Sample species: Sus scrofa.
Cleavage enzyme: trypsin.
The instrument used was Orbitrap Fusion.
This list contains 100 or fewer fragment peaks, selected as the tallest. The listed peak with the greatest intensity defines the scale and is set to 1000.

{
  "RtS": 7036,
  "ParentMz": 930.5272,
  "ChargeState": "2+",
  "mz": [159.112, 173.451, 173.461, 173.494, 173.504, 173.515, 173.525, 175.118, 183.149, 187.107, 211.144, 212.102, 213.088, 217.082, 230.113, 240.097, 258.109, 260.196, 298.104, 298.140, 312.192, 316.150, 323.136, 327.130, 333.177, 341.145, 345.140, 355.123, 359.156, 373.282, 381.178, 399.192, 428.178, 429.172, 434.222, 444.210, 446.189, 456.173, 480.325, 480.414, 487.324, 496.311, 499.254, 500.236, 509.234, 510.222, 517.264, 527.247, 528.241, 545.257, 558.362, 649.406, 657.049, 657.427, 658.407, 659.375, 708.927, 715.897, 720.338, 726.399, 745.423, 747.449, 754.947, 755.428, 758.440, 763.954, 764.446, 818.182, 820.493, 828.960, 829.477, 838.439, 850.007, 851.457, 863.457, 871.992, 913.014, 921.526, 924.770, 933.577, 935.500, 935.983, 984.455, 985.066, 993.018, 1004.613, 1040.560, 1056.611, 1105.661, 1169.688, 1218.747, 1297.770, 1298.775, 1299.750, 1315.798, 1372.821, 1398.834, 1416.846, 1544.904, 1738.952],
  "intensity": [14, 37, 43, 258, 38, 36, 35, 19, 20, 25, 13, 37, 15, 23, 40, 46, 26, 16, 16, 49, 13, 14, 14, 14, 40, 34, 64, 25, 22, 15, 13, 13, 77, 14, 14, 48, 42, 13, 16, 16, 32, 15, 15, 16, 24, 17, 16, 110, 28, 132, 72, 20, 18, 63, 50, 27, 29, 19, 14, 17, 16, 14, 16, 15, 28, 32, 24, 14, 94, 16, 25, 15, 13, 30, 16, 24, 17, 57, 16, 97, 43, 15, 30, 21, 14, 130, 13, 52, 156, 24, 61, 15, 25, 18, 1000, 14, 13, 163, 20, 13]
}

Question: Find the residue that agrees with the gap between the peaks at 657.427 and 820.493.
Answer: Gap: 163.066 | Match: tyrosine (Y) | Residue mass: 163.063

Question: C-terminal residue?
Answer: K, lysine.

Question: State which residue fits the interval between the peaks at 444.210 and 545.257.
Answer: A residue mass of 101.048, that of threonine (T), matches the observed gap of 101.047.

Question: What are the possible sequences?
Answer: VSEQTPLTALYVANLIK
Est. probability: 99%
Also possible: n/a

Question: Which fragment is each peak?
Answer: a2 159.112, internal PL-CO 183.149, b2 187.107, internal PL 211.144, internal QT-H2O 212.102, internal SE 217.082, internal QT 230.113, internal EQ-H2O 240.097, internal EQ 258.109, y2 260.196, b3-H2O 298.140, internal TPL 312.192, b3 316.150, internal SEQ-H2O 327.130, internal EQT-H2O 341.145, internal SEQ 345.140, internal EQT 359.156, y3 373.282, b4 444.210, internal SEQT 446.189, y4 487.324, internal PLTAL 496.311, a5 517.264, b5-H2O 527.247, b5 545.257, y5 558.362, y6 657.427, y12++ 658.407, internal PLTALY 659.375, y13++ 708.927, y14-H2O++ 763.954, y14-NH3++ 764.446, y7 820.493, y15-NH3++ 828.960, y16-H2O++ 871.992, precursor-H2O++ 921.526, y8 933.577, y9 1004.613, b10 1040.560, y10 1105.661, y11 1218.747, y12-NH3 1298.775, y12 1315.798, y13-H2O 1398.834, y13 1416.846, y14 1544.904